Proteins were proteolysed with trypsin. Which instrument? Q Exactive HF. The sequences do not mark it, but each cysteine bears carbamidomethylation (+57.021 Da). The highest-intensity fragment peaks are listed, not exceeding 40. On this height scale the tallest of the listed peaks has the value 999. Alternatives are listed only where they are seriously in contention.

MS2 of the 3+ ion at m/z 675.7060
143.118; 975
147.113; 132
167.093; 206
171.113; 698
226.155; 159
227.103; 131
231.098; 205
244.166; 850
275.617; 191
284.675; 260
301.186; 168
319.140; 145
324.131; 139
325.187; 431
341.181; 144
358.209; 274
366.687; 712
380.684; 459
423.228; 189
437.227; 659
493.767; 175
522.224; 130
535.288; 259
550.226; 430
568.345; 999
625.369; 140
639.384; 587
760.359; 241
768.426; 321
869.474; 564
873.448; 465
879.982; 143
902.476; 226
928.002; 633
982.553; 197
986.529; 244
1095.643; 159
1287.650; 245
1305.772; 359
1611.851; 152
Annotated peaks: no ion series assigned
Potential peptides: none found
Observed mass: 2024.096 Da